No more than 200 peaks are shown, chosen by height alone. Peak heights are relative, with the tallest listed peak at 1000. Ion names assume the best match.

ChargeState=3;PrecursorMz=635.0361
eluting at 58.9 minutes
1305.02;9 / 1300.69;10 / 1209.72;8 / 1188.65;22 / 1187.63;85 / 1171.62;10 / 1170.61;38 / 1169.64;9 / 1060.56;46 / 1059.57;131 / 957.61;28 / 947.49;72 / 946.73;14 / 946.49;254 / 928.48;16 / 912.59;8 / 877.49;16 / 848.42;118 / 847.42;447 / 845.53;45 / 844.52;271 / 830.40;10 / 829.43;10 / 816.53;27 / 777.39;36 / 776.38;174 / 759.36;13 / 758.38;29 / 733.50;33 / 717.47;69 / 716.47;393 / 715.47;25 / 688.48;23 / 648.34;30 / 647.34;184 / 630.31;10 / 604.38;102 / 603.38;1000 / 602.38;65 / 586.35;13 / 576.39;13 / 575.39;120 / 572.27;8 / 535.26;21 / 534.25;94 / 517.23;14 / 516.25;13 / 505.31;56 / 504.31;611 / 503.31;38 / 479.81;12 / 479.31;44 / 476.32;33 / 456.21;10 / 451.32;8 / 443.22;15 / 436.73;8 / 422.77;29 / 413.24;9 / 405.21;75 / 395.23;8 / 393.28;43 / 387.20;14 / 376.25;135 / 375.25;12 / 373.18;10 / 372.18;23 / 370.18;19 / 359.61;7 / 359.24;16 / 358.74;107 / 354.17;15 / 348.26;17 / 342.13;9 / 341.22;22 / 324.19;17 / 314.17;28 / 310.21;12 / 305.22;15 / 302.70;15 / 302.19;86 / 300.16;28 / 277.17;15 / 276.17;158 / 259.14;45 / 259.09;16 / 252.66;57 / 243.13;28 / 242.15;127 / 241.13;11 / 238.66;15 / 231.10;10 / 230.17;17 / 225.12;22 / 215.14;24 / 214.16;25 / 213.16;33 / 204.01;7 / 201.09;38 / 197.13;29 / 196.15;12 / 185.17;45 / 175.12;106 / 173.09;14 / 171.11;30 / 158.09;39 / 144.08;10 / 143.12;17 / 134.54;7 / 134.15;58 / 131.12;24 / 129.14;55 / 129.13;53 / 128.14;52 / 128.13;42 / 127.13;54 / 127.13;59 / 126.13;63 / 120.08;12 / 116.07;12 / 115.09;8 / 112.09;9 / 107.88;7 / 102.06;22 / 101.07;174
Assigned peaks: 175.12 y_1 +R; 276.17 y_2 +T; 405.21 y_3 +E; 534.25 y_4 +E; 647.34 y_5 +L; 776.38 y_6 +E; 847.42 y_7 +A; 946.49 y_8 +V; 1059.57 y_9 +L; 1187.63 y_10 +Q; 376.25 b_1 +(+304.21)-A; 504.31 b_2 +Q; 603.38 b_3 +V; 716.47 b_4 +L; 844.52 b_5 +Q; 957.61 b_6 +L; 158.09 y_1-NH3; 259.14 y_2-NH3; 387.20 y_3-H2O; 516.25 y_4-H2O; 517.23 y_4-NH3; 630.31 y_5-NH3; 758.38 y_6-H2O; 759.36 y_6-NH3; 830.40 y_7-NH3; 928.48 y_8-H2O; 1170.61 y_10-NH3; 586.35 b_3-NH3; 348.26 a_1; 476.32 a_2; 575.39 a_3; 816.53 a_5; 143.12 int. VA-CO; 171.11 int. VA; 173.09 int. AE-CO; 185.17 int. VL-CO; 201.09 int. AE; 213.16 int. VL; 214.16 int. LQ-CO; 215.14 int. EL-CO; 225.12 int. EL-H2O; 231.10 int. ET; 242.15 int. LQ; 243.13 int. EL; 259.09 int. EE; 300.16 int. VAE; 314.17 int. AEL; 341.22 int. QVL; 354.17 int. ELE-H2O; 372.18 int. ELE; 413.24 int. LVAE; 443.22 int. AELE; 101.07 Q immonium; 102.06 E immonium; 112.09 R-NH3 immonium; 305.22 intact tag; 126.13 reporter ion; 127.13 reporter ion; 127.13 reporter ion; 128.13 reporter ion; 128.14 reporter ion; 129.13 reporter ion; 129.14 reporter ion; 134.15 reporter ion; 277.17 y_2 iso1; 373.18 int. ELE iso1; 505.31 b_2 iso1; 535.26 y_4 iso1; 576.39 a_3 iso1; 604.38 b_3 iso1; 648.34 y_5 iso1; 717.47 b_4 iso1; 777.39 y_6 iso1; 845.53 b_5 iso1; 848.42 y_7 iso1; 947.49 y_8 iso1; 1171.62 y_10-NH3 iso1
Peptide: (+304.21)-AQVLQLVAELEETR
Confidence in the match: 0.99
PTMs: a TMTpro tag on the N-terminus; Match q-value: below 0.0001; From protein: Coiled-coil domain-containing protein 136 (Ccdc136, Q3TVA9); Position in protein: 61-74; Protein's organism: Mus musculus; Measured neutral mass: 1902.086 Da

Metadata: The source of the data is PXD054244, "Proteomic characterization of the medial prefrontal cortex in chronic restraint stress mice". Origin (species): Mus musculus. Recorded for this sample: material: medial prefrontal cortex. The protease used was trypsin. Mass spectrometer used: Orbitrap Fusion Lumos.